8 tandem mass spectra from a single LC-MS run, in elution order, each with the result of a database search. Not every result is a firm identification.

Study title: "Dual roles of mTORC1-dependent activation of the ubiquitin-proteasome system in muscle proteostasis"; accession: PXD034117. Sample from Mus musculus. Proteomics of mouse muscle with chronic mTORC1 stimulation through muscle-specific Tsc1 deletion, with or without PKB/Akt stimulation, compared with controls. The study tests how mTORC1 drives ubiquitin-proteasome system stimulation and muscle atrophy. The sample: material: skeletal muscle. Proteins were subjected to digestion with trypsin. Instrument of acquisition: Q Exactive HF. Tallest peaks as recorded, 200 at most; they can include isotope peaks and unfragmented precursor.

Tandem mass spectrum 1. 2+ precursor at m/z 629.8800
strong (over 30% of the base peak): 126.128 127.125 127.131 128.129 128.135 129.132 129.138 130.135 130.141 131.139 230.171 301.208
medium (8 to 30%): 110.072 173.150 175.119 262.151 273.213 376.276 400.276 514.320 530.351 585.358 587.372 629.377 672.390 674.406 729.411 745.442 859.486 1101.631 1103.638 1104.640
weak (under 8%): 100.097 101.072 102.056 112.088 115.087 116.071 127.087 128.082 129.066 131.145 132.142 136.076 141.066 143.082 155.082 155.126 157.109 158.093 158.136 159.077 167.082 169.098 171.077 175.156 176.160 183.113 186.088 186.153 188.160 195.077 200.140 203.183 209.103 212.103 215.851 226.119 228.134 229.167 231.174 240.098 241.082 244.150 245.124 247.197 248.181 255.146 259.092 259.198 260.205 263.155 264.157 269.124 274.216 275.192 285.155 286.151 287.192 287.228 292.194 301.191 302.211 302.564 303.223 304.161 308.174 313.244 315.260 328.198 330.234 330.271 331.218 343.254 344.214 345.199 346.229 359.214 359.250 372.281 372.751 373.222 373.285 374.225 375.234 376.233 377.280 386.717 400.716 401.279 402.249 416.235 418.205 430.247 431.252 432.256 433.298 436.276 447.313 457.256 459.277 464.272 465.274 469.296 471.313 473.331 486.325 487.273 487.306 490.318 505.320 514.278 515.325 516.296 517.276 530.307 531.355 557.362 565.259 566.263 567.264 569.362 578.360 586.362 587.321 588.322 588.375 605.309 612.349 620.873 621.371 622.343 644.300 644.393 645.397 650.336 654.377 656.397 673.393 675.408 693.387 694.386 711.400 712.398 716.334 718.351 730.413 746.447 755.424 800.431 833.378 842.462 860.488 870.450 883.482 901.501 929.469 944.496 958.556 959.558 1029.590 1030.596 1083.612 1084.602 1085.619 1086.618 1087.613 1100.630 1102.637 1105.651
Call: (+229.16)-AVNASGPGK(+229.16)
Confidence: near certain, 99%
Alternatives: none
Matched peaks: y1 at 376.276, y2 at 433.298, y3 at 530.351, y4 at 587.372, y5 at 674.406, y6 at 745.442, y6 2+ at 373.222, y7 at 859.486, y7 2+ at 430.247, y8 at 958.556, b1 at 301.208, b2 at 400.276, b3 at 514.320, b4 at 585.358, b5 at 672.390, b6 at 729.411, b8 at 883.482, y1-NH3 at 359.250, y4-H2O at 569.362, y5-H2O at 656.397, y7-NH3 at 842.462, b5-H2O at 654.377, b6-H2O at 711.400, a1 at 273.213, a2 at 372.281, a3 at 486.325, a4 at 557.362, a5 at 644.393, precursor-H2O 2+ at 620.873, precursor-NH3 2+ at 621.371, int(GP-CO) at 127.087, int(AS-H2O) at 141.066, int(GP) at 155.082, int(NA-CO) at 158.093, int(AS) at 159.077, int(NA) at 186.088, int(GPG) at 212.103, int(VNA) at 285.155, intact tag at 230.171, reporter ion at 126.128, reporter ion at 127.125, reporter ion at 127.131, reporter ion at 128.129, reporter ion at 128.135, reporter ion at 129.132, reporter ion at 129.138, reporter ion at 130.135, reporter ion at 130.141, reporter ion at 131.139, reporter ion at 131.145, reporter ion iso1 at 132.142, intact tag iso1 at 231.174, a1 iso1 at 274.216, b1 iso1 at 302.211, a2 iso1 at 373.285, y1 iso1 at 377.280, b2 iso1 at 401.279, b3 iso1 at 515.325, y3 iso1 at 531.355, b4 iso1 at 586.362, y4 iso1 at 588.375, a5 iso1 at 645.397, b5 iso1 at 673.393, y5 iso1 at 675.408, b6 iso1 at 730.413, y6 iso1 at 746.447, y7 iso1 at 860.488, y8 iso1 at 959.558

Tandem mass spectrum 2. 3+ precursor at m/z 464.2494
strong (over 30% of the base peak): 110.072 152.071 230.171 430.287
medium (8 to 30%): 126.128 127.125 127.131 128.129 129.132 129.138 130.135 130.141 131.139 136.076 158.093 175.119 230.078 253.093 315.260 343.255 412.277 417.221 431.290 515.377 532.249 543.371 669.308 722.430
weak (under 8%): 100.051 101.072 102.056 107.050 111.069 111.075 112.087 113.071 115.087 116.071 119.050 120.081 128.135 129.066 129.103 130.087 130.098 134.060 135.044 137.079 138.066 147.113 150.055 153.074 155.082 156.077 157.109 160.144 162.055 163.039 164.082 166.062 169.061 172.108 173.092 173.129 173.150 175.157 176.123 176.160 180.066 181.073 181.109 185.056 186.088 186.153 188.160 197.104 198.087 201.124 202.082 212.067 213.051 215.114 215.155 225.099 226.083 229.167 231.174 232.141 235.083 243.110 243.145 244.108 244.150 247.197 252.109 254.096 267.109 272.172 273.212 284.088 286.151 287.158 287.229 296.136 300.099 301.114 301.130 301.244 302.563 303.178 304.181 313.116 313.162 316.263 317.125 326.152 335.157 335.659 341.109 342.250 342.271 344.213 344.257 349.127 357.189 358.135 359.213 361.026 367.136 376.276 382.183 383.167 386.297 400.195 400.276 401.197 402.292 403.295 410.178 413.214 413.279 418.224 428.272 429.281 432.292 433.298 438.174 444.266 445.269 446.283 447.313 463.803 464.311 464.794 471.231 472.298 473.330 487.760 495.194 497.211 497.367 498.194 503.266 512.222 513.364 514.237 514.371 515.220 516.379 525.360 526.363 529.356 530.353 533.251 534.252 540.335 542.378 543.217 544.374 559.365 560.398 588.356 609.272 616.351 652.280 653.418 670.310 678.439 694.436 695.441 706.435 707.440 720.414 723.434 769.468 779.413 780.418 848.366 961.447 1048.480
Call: no reliable match

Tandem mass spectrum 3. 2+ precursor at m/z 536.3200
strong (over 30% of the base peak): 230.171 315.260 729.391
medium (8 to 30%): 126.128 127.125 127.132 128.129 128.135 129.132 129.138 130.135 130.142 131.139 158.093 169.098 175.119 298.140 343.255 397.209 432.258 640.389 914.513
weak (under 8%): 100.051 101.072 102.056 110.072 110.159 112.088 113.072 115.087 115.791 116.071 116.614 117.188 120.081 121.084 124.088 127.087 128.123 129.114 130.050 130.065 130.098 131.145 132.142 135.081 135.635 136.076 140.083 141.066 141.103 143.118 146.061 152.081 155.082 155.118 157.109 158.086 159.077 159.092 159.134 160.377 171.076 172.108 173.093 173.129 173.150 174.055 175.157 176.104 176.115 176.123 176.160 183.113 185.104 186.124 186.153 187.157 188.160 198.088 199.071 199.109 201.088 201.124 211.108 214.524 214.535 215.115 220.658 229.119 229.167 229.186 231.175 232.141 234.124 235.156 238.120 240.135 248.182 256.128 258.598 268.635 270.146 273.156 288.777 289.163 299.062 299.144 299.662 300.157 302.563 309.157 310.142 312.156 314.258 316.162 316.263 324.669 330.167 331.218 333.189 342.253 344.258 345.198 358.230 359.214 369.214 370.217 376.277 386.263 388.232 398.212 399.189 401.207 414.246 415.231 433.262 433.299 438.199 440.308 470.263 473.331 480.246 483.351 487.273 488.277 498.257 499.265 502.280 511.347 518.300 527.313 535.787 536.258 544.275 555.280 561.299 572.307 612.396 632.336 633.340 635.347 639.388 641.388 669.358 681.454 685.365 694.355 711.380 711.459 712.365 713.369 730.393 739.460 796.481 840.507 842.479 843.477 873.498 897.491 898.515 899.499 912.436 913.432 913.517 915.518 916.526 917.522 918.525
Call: (+229.16)-IPAEVTGR
Confidence: very likely, 90%
Alternatives: none
Matched peaks: y1 at 175.119, y2 at 232.141, y3 at 333.189, y4 at 432.258, y5 at 561.299, y6 at 632.336, y7 at 729.391, b1 at 343.255, b2 at 440.308, b3 at 511.347, b4 at 640.389, b5 at 739.460, b6 at 840.507, y1-H2O at 157.109, y1-NH3 at 158.093, y2-NH3 at 215.115, y3-NH3 at 316.162, y4-H2O at 414.246, y4-NH3 at 415.231, y5-NH3 at 544.275, y7-H2O at 711.380, y7-NH3 at 712.365, a1 at 315.260, a3 at 483.351, a4 at 612.396, a5 at 711.459, precursor-H2O 2+ at 527.313, int(TG-H2O) at 141.066, int(PA-CO) at 141.103, int(TG) at 159.077, int(PA) at 169.098, int(AE-CO) at 173.093, int(VT-CO) at 173.129, int(VT-H2O) at 183.113, int(AE) at 201.088, int(VT) at 201.124, int(EV-H2O) at 211.108, int(EV) at 229.119, int(PAE) at 298.140, int(AEV) at 300.157, int(EVT-H2O) at 312.156, int(EVT) at 330.167, int(PAEV) at 397.209, int(AEVT) at 401.207, int(PAEVT) at 498.257, int(PAEVTG) at 555.280, immonium E at 102.056, immonium R-NH3 at 112.088, immonium R at 129.114, intact tag at 230.171, reporter ion at 126.128, reporter ion at 127.125, reporter ion at 127.132, reporter ion at 128.123, reporter ion at 128.129, reporter ion at 128.135, reporter ion at 129.132, reporter ion at 129.138, reporter ion at 130.135, reporter ion at 130.142, reporter ion at 131.139, reporter ion at 131.145, reporter ion iso1 at 132.142, intact tag iso1 at 231.175, int(PAE) iso1 at 299.144, a1 iso1 at 316.263, b1 iso1 at 344.258, int(PAEV) iso1 at 398.212, y4 iso1 at 433.262, int(PAEVT) iso1 at 499.265, y6 iso1 at 633.340, b4 iso1 at 641.388, y7-NH3 iso1 at 713.369, y7 iso1 at 730.393

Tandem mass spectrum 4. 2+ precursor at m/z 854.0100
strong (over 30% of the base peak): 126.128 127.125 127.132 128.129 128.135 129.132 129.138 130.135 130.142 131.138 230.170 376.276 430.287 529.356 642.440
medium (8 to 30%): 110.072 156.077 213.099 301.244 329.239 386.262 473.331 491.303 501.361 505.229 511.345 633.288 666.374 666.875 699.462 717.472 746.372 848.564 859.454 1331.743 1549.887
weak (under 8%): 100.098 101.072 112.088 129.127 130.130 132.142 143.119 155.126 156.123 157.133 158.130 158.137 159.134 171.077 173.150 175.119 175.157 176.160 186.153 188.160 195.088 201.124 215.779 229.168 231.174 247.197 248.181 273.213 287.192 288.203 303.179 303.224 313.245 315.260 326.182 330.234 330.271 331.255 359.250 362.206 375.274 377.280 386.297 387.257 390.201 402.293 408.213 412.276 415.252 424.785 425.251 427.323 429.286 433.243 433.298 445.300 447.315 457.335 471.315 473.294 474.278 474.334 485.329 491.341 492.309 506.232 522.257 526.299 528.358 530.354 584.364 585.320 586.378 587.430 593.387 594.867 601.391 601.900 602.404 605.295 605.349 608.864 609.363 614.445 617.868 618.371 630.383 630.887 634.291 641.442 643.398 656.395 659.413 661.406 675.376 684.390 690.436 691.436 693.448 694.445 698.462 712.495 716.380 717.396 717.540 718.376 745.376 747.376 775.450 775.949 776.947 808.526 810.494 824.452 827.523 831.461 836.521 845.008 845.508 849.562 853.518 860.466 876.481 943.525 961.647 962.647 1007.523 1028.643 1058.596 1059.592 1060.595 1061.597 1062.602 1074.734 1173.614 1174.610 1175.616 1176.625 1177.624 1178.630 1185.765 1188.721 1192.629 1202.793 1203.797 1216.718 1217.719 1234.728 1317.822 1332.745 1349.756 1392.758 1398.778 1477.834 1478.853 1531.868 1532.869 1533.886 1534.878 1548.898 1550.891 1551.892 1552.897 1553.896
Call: (+229.16)-C(+57.02)DQLIK(+229.16)N(+0.98)K(+229.16)
Confidence: near certain, 99%
Alternatives: none
Matched peaks: y1 at 376.276, y2 at 491.303, y3 at 848.564, y4 at 961.647, y5 at 1074.734, y6 at 1202.793, y6 2+ at 601.900, y7 at 1317.822, y7 2+ at 659.413, b1 at 390.201, b2 at 505.229, b3 at 633.288, b4 at 746.372, b5 at 859.454, b6 at 1216.718, b6 2+ at 608.864, b7 at 1331.743, b7 2+ at 666.374, y1-NH3 at 359.250, y2-H2O at 473.294, y2-NH3 at 474.278, y5-NH3 2+ at 529.356, y6-NH3 at 1185.765, y6-NH3 2+ at 593.387, a1 at 362.206, a3 at 605.295, a4 at 718.376, a5 at 831.461, a6 at 1188.721, precursor-H2O 2+ at 845.008, int(IK(+229.16)N(+0.98)) at 586.378, int(LIK(+229.16)N(+0.98)) at 699.462, int(QLIK(+229.16)) at 712.495, immonium Q at 101.072, intact tag at 230.170, reporter ion at 126.128, reporter ion at 127.125, reporter ion at 127.132, reporter ion at 128.129, reporter ion at 128.135, reporter ion at 129.127, reporter ion at 129.132, reporter ion at 129.138, reporter ion at 130.130, reporter ion at 130.135, reporter ion at 130.142, reporter ion at 131.138, reporter ion iso1 at 132.142, intact tag iso1 at 231.174, y1 iso1 at 377.280, y2 iso1 at 492.309, b2 iso1 at 506.232, y6 2+ iso1 at 602.404, b6 2+ iso1 at 609.363, b3 iso1 at 634.291, b7 2+ iso1 at 666.875, b4 iso1 at 747.376, precursor-H2O 2+ iso1 at 845.508, y3 iso1 at 849.562, y4 iso1 at 962.647, y6 iso1 at 1203.797, b6 iso1 at 1217.719, b7 iso1 at 1332.745

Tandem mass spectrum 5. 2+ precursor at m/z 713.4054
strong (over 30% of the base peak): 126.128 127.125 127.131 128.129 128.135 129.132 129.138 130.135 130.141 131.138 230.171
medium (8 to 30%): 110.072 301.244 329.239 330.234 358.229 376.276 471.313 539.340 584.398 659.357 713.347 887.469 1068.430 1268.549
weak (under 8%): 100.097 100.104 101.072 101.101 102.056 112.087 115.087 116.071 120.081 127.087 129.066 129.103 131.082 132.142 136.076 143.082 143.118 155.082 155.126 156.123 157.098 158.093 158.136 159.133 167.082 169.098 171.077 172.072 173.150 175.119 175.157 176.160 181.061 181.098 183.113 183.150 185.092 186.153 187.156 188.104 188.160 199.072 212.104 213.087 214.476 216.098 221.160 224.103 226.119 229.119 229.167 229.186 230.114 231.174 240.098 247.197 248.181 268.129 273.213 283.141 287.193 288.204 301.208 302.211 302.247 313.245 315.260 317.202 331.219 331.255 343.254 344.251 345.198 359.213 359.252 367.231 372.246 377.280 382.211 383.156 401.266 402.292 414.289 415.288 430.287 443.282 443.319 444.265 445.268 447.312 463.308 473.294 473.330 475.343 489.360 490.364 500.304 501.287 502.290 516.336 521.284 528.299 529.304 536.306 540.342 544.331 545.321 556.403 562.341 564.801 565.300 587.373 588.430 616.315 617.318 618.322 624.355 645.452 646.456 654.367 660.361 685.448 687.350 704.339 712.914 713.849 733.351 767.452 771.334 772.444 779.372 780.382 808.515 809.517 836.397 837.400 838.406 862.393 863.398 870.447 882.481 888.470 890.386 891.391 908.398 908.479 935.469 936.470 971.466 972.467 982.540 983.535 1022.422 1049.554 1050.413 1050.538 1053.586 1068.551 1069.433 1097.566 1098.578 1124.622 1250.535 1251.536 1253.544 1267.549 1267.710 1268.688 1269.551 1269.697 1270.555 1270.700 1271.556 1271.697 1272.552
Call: (+229.16)-VNTN(+0.98)LDYK(+229.16)
Confidence: near certain, 99%
Alternatives: none
Matched peaks: y1 at 376.276, y2 at 539.340, y3 at 654.367, y4 at 767.452, y5 at 882.481, y6 at 983.535, y7 at 1097.566, b1 at 329.239, b2 at 443.282, b3 at 544.331, b4 at 659.357, b5 at 772.444, b6 at 887.469, b7 at 1050.538, y1-NH3 at 359.252, b6-NH3 at 870.447, a1 at 301.244, a2 at 415.288, a3 at 516.336, immonium Y at 136.076, intact tag at 230.171, reporter ion at 126.128, reporter ion at 127.125, reporter ion at 127.131, reporter ion at 128.129, reporter ion at 128.135, reporter ion at 129.132, reporter ion at 129.138, reporter ion at 130.135, reporter ion at 130.141, reporter ion at 131.138, reporter ion iso1 at 132.142, intact tag iso1 at 231.174, a1 iso1 at 302.247, y1 iso1 at 377.280, y2 iso1 at 540.342, b4 iso1 at 660.361, b6 iso1 at 888.470, y7 iso1 at 1098.578

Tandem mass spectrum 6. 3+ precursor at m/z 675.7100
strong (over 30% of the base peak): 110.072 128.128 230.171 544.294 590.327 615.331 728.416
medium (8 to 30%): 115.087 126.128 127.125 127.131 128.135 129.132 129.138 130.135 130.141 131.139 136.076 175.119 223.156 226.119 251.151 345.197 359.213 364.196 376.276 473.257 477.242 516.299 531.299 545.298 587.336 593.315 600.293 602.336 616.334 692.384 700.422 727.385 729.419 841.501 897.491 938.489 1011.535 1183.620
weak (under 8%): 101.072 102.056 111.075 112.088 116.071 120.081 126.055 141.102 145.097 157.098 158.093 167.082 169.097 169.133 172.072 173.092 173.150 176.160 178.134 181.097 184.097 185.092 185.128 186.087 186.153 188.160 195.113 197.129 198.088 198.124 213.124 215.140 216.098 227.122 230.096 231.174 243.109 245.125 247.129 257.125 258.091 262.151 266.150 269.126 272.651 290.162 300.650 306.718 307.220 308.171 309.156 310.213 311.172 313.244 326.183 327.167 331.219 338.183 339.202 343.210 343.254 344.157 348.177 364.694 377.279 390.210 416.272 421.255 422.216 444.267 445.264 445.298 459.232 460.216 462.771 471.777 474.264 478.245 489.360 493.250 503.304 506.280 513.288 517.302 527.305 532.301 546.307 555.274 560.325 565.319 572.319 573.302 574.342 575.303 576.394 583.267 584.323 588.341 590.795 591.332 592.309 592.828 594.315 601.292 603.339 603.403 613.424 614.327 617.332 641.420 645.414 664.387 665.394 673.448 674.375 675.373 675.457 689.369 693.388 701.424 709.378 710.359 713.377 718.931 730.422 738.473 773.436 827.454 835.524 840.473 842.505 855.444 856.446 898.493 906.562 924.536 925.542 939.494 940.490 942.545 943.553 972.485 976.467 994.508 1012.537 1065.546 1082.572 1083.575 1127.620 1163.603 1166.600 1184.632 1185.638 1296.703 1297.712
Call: (+229.16)-ENAALLTANGLHLSQSR isolated at M+1
Confidence: near certain, 99%
Alternatives: none
Matched peaks: y1 at 175.119, y2 at 262.151, y3 at 390.210, y4 at 477.242, y5 at 590.327, y6 at 727.385, y6 2+ at 364.196, y7 at 840.473, y8 at 897.491, y9 at 1011.535, y10 at 1082.572, y11 at 1183.620, y11 2+ at 592.309, y12 at 1296.703, b1 at 359.213, b2 at 473.257, b3 at 544.294, b4 at 615.331, b5 at 728.416, b6 at 841.501, b7 at 942.545, b9 at 1127.620, y1-NH3 at 158.093, y2-NH3 at 245.125, y4-H2O at 459.232, y4-NH3 at 460.216, y5-H2O at 572.319, y5-NH3 at 573.302, y6-H2O at 709.378, y6-NH3 at 710.359, y9-NH3 at 994.508, y10-NH3 at 1065.546, y11-NH3 at 1166.600, b7-H2O at 924.536, a1 at 331.219, a2 at 445.264, a3 at 516.299, a4 at 587.336, a5 at 700.422, precursor 3+ at 675.373, int(TA-CO) at 145.097, int(NG) at 172.072, int(TA) at 173.092, int(AL) at 185.128, int(NA) at 186.087, int(LT-H2O) at 197.129, int(SQ-H2O) at 198.088, int(LT) at 215.140, int(SQ) at 216.098, int(LH-CO) at 223.156, int(ANG) at 243.109, int(LH) at 251.151, int(NAA) at 257.125, int(GLH) at 308.171, int(HLS) at 338.183, int(TANG) at 344.157, int(GLHL) at 421.255, int(NGLH) at 422.216, immonium Q at 101.072, immonium E at 102.056, immonium H at 110.072, immonium R-NH3 at 112.088, intact tag at 230.171, reporter ion at 126.128, reporter ion at 127.125, reporter ion at 127.131, reporter ion at 128.128, reporter ion at 128.135, reporter ion at 129.132, reporter ion at 129.138, reporter ion at 130.135, reporter ion at 130.141, reporter ion at 131.139, immonium H iso1 at 111.075, intact tag iso1 at 231.174, b2 iso1 at 474.264, y4 iso1 at 478.245, a3 iso1 at 517.302, b3 iso1 at 545.298, b3 iso2 at 546.307, a4 iso1 at 588.341, y5 iso1 at 591.332, b4 iso1 at 616.334, b4 iso2 at 617.332, a5 iso1 at 701.424, b5 iso1 at 729.419, b5 iso2 at 730.422, b6 iso1 at 842.505, y8 iso1 at 898.493, b7-H2O iso1 at 925.542, b7 iso1 at 943.553, y9 iso1 at 1012.537, y10 iso1 at 1083.575, y11 iso1 at 1184.632, y11 iso2 at 1185.638, y12 iso1 at 1297.712

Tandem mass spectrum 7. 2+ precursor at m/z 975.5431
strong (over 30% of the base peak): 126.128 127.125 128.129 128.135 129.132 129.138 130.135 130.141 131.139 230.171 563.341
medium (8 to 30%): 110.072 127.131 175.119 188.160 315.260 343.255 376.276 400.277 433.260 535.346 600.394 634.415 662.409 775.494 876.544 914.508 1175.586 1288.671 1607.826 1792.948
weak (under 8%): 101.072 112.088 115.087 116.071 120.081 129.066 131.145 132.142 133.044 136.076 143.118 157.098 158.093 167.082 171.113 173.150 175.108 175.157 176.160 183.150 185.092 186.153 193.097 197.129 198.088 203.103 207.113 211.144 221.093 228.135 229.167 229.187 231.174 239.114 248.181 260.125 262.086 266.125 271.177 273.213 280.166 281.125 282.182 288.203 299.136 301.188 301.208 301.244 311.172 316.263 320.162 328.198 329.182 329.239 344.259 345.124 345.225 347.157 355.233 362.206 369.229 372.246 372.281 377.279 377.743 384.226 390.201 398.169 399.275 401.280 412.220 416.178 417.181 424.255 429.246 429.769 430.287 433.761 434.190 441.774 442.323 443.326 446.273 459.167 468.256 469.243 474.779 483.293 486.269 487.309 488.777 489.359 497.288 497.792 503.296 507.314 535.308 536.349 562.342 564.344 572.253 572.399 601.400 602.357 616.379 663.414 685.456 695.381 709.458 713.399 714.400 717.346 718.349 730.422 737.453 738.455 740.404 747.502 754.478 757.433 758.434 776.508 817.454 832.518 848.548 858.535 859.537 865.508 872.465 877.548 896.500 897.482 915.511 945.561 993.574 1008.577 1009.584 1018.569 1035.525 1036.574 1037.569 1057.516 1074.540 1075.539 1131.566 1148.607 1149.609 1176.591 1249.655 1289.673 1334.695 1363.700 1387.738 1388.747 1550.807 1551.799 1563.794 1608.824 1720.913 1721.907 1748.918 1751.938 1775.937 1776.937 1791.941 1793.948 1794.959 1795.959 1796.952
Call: (+229.16)-LGYVLTC(+57.02)PSNLGTGLR
Confidence: near certain, 99%
Alternatives: none
Matched peaks: y1 at 175.119, y2 at 288.203, y3 at 345.225, y4 at 446.273, y5 at 503.296, y6 at 616.379, y7 at 730.422, y8 at 817.454, y9 at 914.508, y10 at 1074.540, y11 at 1175.586, y12 at 1288.671, y13 at 1387.738, y14 at 1550.807, y15 at 1607.826, b1 at 343.255, b2 at 400.277, b3 at 563.341, b4 at 662.409, b5 at 775.494, b6 at 876.544, b7 at 1036.574, b10 at 1334.695, y1-NH3 at 158.093, y2-NH3 at 271.177, y3-NH3 at 328.198, y4-NH3 at 429.246, y5-NH3 at 486.269, y7-NH3 at 713.399, y9-H2O at 896.500, y9-NH3 at 897.482, y10-NH3 at 1057.516, b6-H2O at 858.535, b7-H2O at 1018.569, a1 at 315.260, a2 at 372.281, a3 at 535.346, a4 at 634.415, a5 at 747.502, a6 at 848.548, a7 at 1008.577, int(LG-CO) at 143.118, int(PS-CO) at 157.098, int(PS-H2O) at 167.082, int(LG) at 171.113, int(PS) at 185.092, int(GY-CO) at 193.097, int(GY) at 221.093, int(NL) at 228.135, int(TC(+57.02)) at 262.086, int(PSN-H2O) at 281.125, int(PSN) at 299.136, int(GYV) at 320.162, int(LGTG) at 329.182, int(C(+57.02)PS) at 345.124, int(PSNL) at 412.220, int(C(+57.02)PSN) at 459.167, int(PSNLG) at 469.243, immonium R-NH3 at 112.088, immonium C(cam) at 133.044, immonium Y at 136.076, intact tag at 230.171, reporter ion at 126.128, reporter ion at 127.125, reporter ion at 127.131, reporter ion at 128.129, reporter ion at 128.135, reporter ion at 129.132, reporter ion at 129.138, reporter ion at 130.135, reporter ion at 130.141, reporter ion at 131.139, reporter ion at 131.145, reporter ion iso1 at 132.142, intact tag iso1 at 231.174, a1 iso1 at 316.263, b1 iso1 at 344.259, b2 iso1 at 401.280, a3 iso1 at 536.349, b3 iso1 at 564.344, b4 iso1 at 663.414, y7-NH3 iso1 at 714.400, b6-H2O iso1 at 859.537, b6 iso1 at 877.548, y9 iso1 at 915.511, a7 iso1 at 1009.584, b7 iso1 at 1037.569, y10 iso1 at 1075.539, y11 iso1 at 1176.591, y12 iso1 at 1289.673, y13 iso1 at 1388.747, y14 iso1 at 1551.799, y15 iso1 at 1608.824

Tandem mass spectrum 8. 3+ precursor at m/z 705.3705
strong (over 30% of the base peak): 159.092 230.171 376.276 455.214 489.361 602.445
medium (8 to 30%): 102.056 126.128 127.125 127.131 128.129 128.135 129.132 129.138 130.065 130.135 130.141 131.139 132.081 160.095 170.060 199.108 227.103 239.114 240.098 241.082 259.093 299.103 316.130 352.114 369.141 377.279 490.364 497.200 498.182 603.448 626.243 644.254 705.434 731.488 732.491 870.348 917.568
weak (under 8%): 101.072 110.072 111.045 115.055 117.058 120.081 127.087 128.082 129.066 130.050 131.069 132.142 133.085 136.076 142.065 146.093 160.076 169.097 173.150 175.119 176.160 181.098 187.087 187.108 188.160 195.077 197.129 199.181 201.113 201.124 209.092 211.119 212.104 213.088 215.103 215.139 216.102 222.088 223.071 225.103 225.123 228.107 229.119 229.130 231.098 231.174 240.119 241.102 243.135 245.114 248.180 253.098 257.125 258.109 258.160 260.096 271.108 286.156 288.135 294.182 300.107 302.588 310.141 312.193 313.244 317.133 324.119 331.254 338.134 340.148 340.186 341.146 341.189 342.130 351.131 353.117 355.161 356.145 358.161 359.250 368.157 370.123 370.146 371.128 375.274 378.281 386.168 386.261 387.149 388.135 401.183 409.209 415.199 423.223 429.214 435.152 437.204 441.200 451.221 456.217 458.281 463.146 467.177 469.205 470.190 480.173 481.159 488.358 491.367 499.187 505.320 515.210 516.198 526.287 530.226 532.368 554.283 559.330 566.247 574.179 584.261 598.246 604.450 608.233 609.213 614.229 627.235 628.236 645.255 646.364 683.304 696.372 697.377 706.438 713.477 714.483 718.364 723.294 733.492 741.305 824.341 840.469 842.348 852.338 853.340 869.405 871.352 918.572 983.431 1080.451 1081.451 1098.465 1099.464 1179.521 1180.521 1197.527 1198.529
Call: QQEEEPEIDVWELLK(+229.16)
Confidence: near certain, 99%
Alternatives: none
Matched peaks: y1 at 376.276, y2 at 489.361, y3 at 602.445, y4 at 731.488, y5 at 917.568, b2 at 257.125, b3 at 386.168, b4 at 515.210, b5 at 644.254, b6 at 741.305, b7 at 870.348, b8 at 983.431, b9 at 1098.465, b10 at 1197.527, y1-NH3 at 359.250, y4-H2O at 713.477, b2-H2O at 239.114, b2-NH3 at 240.098, b3-H2O at 368.157, b3-NH3 at 369.141, b4-H2O at 497.200, b4-NH3 at 498.182, b5-H2O at 626.243, b6-H2O at 723.294, b7-H2O at 852.338, b9-H2O at 1080.451, b10-H2O at 1179.521, a1 at 101.072, a2 at 229.130, a7 at 842.348, int(DV-CO) at 187.108, int(EP-CO) at 199.108, int(ID-CO) at 201.124, int(EP-H2O) at 209.092, int(DV) at 215.103, int(EI-CO) at 215.139, int(EI-H2O) at 225.123, int(EP) at 227.103, int(ID) at 229.119, int(EE-CO) at 231.098, int(EE-H2O) at 241.082, int(EI) at 243.135, int(QE) at 258.109, int(VW-CO) at 258.160, int(EE) at 259.093, int(VW) at 286.156, int(WE-CO) at 288.135, int(WE) at 316.130, int(EEP-H2O) at 338.134, int(EID-H2O) at 340.148, int(PEI) at 340.186, int(EEP) at 356.145, int(EID) at 358.161, int(EEE-H2O) at 370.123, int(QEE) at 387.149, int(EEE) at 388.135, int(DVW) at 401.183, int(VWE) at 415.199, int(WEL) at 429.214, int(PEID) at 455.214, int(QEEE) at 516.198, int(DVWE) at 530.226, int(PEIDV) at 554.283, immonium E at 102.056, immonium W at 159.092, intact tag at 230.171, reporter ion at 126.128, reporter ion at 127.125, reporter ion at 127.131, reporter ion at 128.129, reporter ion at 128.135, reporter ion at 129.132, reporter ion at 129.138, reporter ion at 130.135, reporter ion at 130.141, reporter ion at 131.139, reporter ion iso1 at 132.142, immonium W iso1 at 160.095, int(EP) iso1 at 228.107, intact tag iso1 at 231.174, b2-H2O iso1 at 240.119, b2-NH3 iso1 at 241.102, int(EE) iso1 at 260.096, int(WE) iso1 at 317.133, int(PEI) iso1 at 341.189, b3-NH3 iso1 at 370.146, int(EEE-H2O) iso1 at 371.128, y1 iso1 at 377.279, y1 iso2 at 378.281, int(PEID) iso1 at 456.217, y2 iso1 at 490.364, y2 iso2 at 491.367, b4-NH3 iso1 at 499.187, y3 iso1 at 603.448, y3 iso2 at 604.450, b5 iso1 at 645.255, y4-H2O iso1 at 714.483, y4 iso1 at 732.491, y4 iso2 at 733.492, b7-H2O iso1 at 853.340, b7 iso1 at 871.352, y5 iso1 at 918.572, b9-H2O iso1 at 1081.451, b9 iso1 at 1099.464, b10-H2O iso1 at 1180.521, b10 iso1 at 1198.529